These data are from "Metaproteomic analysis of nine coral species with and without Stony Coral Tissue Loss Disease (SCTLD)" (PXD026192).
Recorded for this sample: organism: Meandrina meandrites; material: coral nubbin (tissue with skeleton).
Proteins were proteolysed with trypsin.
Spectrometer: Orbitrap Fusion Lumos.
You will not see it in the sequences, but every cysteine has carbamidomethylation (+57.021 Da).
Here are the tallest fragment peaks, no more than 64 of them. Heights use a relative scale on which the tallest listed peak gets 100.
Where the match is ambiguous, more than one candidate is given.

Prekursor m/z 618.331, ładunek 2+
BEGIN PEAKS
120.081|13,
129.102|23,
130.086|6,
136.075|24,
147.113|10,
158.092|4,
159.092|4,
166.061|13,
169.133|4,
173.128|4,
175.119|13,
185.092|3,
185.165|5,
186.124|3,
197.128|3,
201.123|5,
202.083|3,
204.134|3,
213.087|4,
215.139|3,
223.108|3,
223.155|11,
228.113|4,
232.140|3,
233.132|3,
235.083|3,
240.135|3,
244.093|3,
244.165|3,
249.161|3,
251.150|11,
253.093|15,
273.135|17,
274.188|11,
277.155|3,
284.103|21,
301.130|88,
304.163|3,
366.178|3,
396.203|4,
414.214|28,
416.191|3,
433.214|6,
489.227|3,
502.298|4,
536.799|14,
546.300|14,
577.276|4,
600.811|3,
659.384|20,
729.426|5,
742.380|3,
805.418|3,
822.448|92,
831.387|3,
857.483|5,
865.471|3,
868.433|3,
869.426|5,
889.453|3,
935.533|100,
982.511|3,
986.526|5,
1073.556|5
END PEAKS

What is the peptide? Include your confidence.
{"YHIYLLNSGR": "secure, 99%"}

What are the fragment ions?
y8 935.533
y7 822.448
b2 301.130
b3 414.214
Y immonium 136.075
y6 659.384
a2 273.135
y9²⁺ 536.799
y5 546.300
y1 175.119
int(HI-CO) 223.155
int(HI) 251.150
y4 433.214
b4 577.276
y1-NH3 158.092
b3-H2O 396.203
int(NS) 202.083
int(IY) 277.155
int(IY-CO) 249.161
y4-NH3 416.191
y7-NH3 805.418
y2 232.140

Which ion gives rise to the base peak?
That peak, m/z 935.533, is y8: the last 8 residues (IYLLNSGR), charge 1+.

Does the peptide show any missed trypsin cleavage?
Missed sites: 0.